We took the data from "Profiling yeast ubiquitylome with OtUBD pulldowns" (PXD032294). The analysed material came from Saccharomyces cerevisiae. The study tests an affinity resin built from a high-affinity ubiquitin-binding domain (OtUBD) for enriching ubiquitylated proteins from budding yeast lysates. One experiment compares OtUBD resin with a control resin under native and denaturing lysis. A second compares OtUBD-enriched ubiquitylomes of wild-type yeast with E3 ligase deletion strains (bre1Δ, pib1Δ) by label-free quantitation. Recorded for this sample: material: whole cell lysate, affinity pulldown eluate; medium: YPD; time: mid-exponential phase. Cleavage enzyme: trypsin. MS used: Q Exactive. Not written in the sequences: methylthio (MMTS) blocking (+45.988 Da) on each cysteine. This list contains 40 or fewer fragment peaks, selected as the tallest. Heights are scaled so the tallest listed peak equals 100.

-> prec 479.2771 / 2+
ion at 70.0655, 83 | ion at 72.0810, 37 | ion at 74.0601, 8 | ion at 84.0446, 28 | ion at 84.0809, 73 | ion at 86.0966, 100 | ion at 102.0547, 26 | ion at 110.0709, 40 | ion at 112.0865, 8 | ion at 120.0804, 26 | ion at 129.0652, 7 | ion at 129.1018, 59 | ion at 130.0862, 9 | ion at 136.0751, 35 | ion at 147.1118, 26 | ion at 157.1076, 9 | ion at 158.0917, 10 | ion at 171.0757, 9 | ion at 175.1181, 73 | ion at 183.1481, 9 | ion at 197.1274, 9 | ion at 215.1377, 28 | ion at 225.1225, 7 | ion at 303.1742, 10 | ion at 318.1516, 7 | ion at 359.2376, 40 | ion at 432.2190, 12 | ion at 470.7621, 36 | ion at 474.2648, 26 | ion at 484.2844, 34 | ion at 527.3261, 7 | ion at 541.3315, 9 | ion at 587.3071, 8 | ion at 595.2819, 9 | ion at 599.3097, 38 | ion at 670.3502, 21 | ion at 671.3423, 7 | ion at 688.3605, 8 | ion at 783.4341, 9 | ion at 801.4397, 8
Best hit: RIVDDALR
Confidence: 0.99
Calculated monoisotopic mass: 956.5403 Da; Precursor error: -0.7 ppm; Taxon: Saccharomyces cerevisiae; Observed mass: 956.540 Da
Interpreted peaks:
- immonium L/I, 86.10
- y1, 175.12
- y3, 359.24
- b5, 599.31
- immonium V, 72.08
- parent-NH3++, 470.76
- b4, 484.28
- y4, 474.26
- b6, 670.35
- y1-NH3, 158.09
- b7, 783.43
- y1-H2O, 157.11
- y6, 688.36
- y7, 801.44
- immonium R-NH3, 112.09
- y6-NH3, 671.34